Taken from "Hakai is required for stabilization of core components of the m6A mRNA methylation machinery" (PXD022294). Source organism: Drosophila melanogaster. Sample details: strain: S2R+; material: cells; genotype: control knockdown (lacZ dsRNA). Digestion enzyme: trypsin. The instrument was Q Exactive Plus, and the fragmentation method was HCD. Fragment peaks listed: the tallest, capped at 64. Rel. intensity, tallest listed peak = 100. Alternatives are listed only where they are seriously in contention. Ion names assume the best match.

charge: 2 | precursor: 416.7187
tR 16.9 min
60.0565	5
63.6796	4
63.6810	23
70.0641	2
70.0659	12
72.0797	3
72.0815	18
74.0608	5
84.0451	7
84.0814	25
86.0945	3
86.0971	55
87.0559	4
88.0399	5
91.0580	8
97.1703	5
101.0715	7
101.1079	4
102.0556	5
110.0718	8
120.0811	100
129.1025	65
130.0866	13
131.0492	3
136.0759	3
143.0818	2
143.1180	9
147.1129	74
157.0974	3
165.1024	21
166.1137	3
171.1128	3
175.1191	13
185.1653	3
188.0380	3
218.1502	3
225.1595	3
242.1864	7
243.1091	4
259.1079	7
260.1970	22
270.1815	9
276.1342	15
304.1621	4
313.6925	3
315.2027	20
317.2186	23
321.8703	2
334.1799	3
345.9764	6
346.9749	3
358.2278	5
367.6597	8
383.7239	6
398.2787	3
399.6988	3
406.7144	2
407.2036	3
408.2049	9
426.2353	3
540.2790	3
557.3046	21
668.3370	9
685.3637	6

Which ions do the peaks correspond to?
- 147.1129: y1 +K
- 218.1502: y2 +A
- 315.2027: y3 +P
- 557.3046: y5 +NQ
- 685.3637: y6 +Q
- 276.1342: b2 +FQ
- 129.1025: y1-18
- 130.0866: y1-17
- 426.2353: y4-17
- 540.2790: y5-17
- 668.3370: y6-17
- 259.1079: b2-17
- 408.2049: parent-17^2
- 70.0659: imm P
- 84.0451: imm Q-17
- 84.0814: imm K-17
- 87.0559: imm N
- 101.0715: imm Q
- 101.1079: imm K
- 120.0811: imm F

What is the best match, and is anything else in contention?
FQNQPAK, 0.99

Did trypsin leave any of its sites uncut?
Missed sites: 0.

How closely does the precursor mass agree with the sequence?
Expected m/z 416.7192; deviation -1.3 ppm.

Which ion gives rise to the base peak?
The peak at m/z 120.0811 comes from imm F, that is, the immonium ion of phenylalanine.